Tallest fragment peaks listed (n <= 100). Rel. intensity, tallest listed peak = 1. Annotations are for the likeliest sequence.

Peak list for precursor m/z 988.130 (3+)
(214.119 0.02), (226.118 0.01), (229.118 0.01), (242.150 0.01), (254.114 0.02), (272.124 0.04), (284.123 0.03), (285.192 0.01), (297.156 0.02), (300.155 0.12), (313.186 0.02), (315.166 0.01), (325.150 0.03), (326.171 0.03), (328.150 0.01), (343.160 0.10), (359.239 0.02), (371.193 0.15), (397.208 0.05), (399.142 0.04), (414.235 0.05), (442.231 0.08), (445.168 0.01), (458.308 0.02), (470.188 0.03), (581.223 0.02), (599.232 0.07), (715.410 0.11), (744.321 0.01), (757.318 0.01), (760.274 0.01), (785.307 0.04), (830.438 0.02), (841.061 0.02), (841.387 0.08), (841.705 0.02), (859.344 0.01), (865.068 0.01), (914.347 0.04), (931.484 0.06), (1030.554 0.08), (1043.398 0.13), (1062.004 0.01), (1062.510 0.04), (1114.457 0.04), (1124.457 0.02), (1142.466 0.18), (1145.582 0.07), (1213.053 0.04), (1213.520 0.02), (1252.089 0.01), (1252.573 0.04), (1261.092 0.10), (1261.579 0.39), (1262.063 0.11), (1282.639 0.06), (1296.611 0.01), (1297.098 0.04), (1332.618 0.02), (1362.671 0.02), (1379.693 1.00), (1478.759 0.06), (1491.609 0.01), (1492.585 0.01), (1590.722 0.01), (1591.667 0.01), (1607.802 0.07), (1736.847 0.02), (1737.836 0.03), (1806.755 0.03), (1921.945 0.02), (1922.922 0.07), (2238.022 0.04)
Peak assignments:
359.239	y3 +AIR
458.308	y4 +V
715.410	y6 +QE
830.438	y7 +D
931.484	y8 +T
1030.554	y9 +V
1145.582	y10 +D
1282.639	y11 +H
1379.693	y12 +P
1478.759	y13 +V
1607.802	y14 +E
1736.847	y15 +E
1922.922	y16 +W
1062.004	y18 2+ +AE
2238.022	y19 +D
300.155	b3 +AVE
371.193	b4 +A
442.231	b5 +A
1362.671	y12-NH3
1252.573	y22-NH3 2+
414.235	a5
226.118	internal APG
229.118	internal VE
254.114	internal EAA-H2O
272.124	internal EAA
284.123	internal PGE
297.156	internal AAPG
326.171	internal EVP
445.168	internal EWE
470.188	internal PGEDA
599.232	internal PGEDAE
1737.836	y15 iso1
Peptide call: AVEAAPGEDAEWEEVPHDVTDQEVAIR
ID confidence: high, 99%
Modified residues: none
Monoisotopic mass: 2961.3628 Da
Bonds covered: 18 of 26
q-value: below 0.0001
Measured neutral mass: 2961.368 Da
Stretches of unproven order: A1-E3, P6-E8, A10-E11, Q22-E23, A25-R27

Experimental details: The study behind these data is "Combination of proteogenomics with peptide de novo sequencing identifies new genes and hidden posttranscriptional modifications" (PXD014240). The sample comes from Sordaria macrospora. The sample: strain: R19027 (wild type); genotype: wild type; genome: PRJNA391581; material: mycelium; time: 7 days; medium: BMM liquid medium; method: trypsin digestion, pH 8. The sample was digested using trypsin.